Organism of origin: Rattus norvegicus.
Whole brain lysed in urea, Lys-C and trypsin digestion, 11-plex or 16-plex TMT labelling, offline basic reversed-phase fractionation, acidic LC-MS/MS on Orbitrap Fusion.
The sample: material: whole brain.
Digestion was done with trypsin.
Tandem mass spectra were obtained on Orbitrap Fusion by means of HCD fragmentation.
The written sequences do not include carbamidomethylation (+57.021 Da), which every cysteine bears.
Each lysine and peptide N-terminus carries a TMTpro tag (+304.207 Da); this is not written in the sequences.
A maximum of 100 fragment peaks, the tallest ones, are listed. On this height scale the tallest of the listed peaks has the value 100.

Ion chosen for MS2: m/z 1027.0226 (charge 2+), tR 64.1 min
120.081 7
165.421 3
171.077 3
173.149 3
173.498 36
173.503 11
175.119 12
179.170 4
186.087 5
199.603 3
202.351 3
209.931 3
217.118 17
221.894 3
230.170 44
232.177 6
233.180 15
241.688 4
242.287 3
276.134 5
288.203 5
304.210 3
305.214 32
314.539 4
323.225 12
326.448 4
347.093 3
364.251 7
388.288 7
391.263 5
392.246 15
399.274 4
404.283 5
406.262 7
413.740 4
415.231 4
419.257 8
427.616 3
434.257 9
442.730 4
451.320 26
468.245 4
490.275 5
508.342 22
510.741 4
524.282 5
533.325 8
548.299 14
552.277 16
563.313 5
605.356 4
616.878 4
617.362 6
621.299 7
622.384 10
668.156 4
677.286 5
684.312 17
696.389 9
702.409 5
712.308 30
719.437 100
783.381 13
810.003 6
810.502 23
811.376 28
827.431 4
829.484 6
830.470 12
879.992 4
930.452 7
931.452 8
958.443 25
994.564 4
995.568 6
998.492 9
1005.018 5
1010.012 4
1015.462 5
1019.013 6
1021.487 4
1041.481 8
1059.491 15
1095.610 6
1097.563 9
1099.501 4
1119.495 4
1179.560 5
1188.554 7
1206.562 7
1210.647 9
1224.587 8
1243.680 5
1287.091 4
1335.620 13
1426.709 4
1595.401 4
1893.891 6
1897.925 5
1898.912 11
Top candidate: SCCVFTFQPNGK
Estimated confidence: very strong
Mods: only the fixed ones
Elemental formula: C78[13C]14H143N19[15N]4O25S2
Monoisotopic mass: 2052.0418 Da
Precursor error: -5.4 ppm
Bond coverage: 11 of 11
Protein: Tripartite motif-containing protein 3 (Trim3, O70277)
Location: 596-607
Precursor neutral mass: 2052.031 Da
Stretches of unproven order: none
Ions assigned: 719.437: y4 | 305.214: intact tag | 712.308: b3 | 811.376: b4 | 451.320: y1 | 958.443: b5 | 508.342: y2 | 684.312: a3 | 552.277: b2 | 392.246: b1 | 1059.491: b6 | 783.381: a4 | 830.470: y5-NH3 | 622.384: y3 | 931.452: a5 13C | 1041.481: b6-H2O | 930.452: a5 | 1206.562: b7 | 1188.554: b7-H2O | 364.251: a1 | 120.081: imm(F) | 1095.610: y7 | 702.409: y4-NH3 | 524.282: a2 | 276.134: FQ internal | 605.356: y3-NH3 | 994.564: y6